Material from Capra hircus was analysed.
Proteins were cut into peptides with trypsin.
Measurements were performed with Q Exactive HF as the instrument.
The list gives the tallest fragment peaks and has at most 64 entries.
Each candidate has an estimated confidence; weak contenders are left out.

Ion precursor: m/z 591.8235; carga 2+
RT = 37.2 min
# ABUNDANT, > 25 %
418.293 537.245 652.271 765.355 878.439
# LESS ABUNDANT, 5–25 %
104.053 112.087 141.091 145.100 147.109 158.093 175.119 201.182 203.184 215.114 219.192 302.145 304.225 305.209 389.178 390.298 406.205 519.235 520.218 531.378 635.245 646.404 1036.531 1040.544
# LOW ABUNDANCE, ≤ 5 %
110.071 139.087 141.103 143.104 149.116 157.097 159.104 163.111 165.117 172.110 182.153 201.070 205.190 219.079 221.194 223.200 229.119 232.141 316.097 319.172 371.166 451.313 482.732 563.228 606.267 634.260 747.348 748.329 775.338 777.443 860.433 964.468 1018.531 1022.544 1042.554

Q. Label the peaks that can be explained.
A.
m/z 175.119: y1+
m/z 232.141: y2+
m/z 319.172: y3+
m/z 406.205: y4+
m/z 537.245: y5+
m/z 652.271: y6+
m/z 765.355: y7+
m/z 418.293: b1+
m/z 531.378: b2+
m/z 646.404: b3+
m/z 777.443: b4+
m/z 158.093: y1-NH3+
m/z 215.114: y2-NH3+
m/z 302.145: y3-NH3+
m/z 389.178: y4-NH3+
m/z 519.235: y5-H2O+
m/z 520.218: y5-NH3+
m/z 634.260: y6-H2O+
m/z 635.245: y6-NH3+
m/z 747.348: y7-H2O+
m/z 748.329: y7-NH3+
m/z 390.298: a1+
m/z 201.070: MS-H2O internal
m/z 219.079: MS internal
m/z 229.119: LN[+0.9840] internal
m/z 104.053: imm. M
m/z 112.087: imm. R-NH3

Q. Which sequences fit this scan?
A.
1. [+304.2054]-ILN[+0.9840]MSSGR | high, 99%

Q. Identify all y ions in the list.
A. y1, y2, y3, y4, y5, y6 and y7.

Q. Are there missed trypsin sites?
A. The peptide contains none.

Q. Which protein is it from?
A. 3-hydroxyisobutyrate dehydrogenase, mitochondrial (A0A452DU93), residues 243 to 250 (other genes whose proteins hold it: 1).